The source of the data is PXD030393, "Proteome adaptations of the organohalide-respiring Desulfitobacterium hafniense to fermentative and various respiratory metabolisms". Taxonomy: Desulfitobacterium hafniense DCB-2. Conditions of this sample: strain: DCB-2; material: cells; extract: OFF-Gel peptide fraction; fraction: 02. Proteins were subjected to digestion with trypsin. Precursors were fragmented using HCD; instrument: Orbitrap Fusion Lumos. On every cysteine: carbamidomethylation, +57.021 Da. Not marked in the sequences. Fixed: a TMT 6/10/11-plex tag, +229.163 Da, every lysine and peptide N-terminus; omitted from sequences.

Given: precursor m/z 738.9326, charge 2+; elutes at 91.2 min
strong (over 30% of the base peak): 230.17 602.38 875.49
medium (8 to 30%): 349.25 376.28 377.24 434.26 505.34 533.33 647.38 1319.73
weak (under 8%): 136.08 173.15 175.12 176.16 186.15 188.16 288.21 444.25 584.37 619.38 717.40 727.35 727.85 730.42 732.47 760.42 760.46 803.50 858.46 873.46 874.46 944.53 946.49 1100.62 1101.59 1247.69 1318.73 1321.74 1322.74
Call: FGVNLDPEK (near certain, 99%)
Formula: C62[13C]8H111N13[15N]2O19
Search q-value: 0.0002
Protein match: Aminotransferase class I and II (Dhaf_3098, B8G060)
Species: Desulfitobacterium hafniense
Peak identities: y3 (602.38) | intact tag (230.17) | b6 (875.49) | y1 (376.28) | b4 (647.38) | b2 (434.26) | b3 (533.33) | b1 (377.24) | a3 (505.34) | a1 (349.25) | b5 (760.46) | y4 (717.40) | a5 (732.47) | y6 (944.53) | y8 (1100.62) | b6-NH3 (858.46) | a4 (619.38) | precursor-NH3++ (730.42) | b8 (1101.59) | y3-H2O (584.37)